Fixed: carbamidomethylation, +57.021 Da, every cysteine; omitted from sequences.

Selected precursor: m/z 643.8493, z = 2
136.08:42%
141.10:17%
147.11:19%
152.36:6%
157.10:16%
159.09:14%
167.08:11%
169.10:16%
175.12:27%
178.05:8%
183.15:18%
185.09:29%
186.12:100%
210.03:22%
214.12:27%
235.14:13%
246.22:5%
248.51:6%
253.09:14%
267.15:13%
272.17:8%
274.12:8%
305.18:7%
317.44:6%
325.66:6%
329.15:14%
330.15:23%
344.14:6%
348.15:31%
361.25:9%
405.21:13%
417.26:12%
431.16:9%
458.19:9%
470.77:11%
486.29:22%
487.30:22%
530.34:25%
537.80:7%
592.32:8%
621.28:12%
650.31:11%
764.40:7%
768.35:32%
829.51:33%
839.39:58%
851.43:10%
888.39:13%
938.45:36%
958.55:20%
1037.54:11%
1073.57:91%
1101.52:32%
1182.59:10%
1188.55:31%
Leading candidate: NVDEWILNKR 99%
Mods: none
Intensity explained: 36%
Bonds covered: 6 of 9
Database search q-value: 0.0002
Stretches of unproven order: N1-V2, W5-I6, N8-K9
Annotated peaks:
* 159.09 = W immonium
* 175.12 = y(1)
* 186.12 = a(2)
* 214.12 = b(2)
* 329.15 = b(3)
* 417.26 = y(3)
* 431.16 = int. DEW
* 458.19 = b(4)
* 470.77 = y(7)-H2O^2+
* 530.34 = y(4)
* 829.51 = y(6)
* 958.55 = y(7)
* 1073.57 = y(8)

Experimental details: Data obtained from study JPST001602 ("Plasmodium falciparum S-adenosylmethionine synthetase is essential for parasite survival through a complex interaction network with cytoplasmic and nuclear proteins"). Cleaved with trypsin. Fragmentation | HCD.